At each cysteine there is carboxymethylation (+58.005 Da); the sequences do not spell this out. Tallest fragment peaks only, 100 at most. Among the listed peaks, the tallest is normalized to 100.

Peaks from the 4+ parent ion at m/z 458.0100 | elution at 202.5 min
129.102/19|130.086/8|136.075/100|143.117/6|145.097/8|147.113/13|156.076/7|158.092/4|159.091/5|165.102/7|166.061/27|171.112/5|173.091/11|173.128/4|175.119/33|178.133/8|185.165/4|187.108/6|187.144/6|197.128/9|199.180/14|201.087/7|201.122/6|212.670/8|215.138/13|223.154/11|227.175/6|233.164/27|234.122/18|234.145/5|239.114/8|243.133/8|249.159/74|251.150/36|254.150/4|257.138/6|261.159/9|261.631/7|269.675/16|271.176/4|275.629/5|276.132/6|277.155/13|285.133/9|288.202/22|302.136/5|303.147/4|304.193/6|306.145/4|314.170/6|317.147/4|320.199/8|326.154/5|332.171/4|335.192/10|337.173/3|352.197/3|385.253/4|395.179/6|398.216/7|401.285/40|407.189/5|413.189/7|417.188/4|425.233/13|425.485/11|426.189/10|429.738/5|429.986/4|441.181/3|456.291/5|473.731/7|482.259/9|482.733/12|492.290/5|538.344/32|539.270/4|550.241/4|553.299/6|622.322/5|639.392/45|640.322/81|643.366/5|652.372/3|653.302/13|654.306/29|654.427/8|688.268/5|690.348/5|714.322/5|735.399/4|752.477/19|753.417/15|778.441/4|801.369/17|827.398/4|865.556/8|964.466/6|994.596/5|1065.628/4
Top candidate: IHFQHTAELITHLIR [high, 99%]
Formula: C84H133N25O21
Monoisotopic mass: 1828.0108 Da
Intensity explained: 32%
Bonds covered: 14 of 14
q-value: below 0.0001
Residues whose order the peaks leave open: none
What each peak is: y1-NH3 158.09, y1 175.12, a2 223.15, b2 251.15, y4-NH3²⁺ 261.16, y4²⁺ 269.68, y2-NH3 271.18, y2 288.20, internal TAE 302.14, internal AEL 314.17, y5²⁺ 320.20, b5²⁺ 332.17, internal ITH 352.20, b3 398.22, y3 401.29, internal HFQ 413.19, y14⁴⁺ 429.74, y14⁴⁺+i 429.99, b8-H2O²⁺ 473.73, b8²⁺ 482.73, y4 538.34, b9²⁺ 539.27, y5 639.39, y11-H2O²⁺ 643.37, y11²⁺ 652.37, y6 752.48, y7 865.56, b8 964.47, y8 994.60, y9 1065.63

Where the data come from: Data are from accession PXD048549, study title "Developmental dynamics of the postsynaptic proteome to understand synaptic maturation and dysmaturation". Species in the dataset: Callithrix jacchus and Mus musculus. Recorded for this sample: health: normal; time: adult; extract: postsynaptic density fraction. Protein digestion was performed with trypsin. Instrument = Q Exactive HF-X; fragmentation = HCD.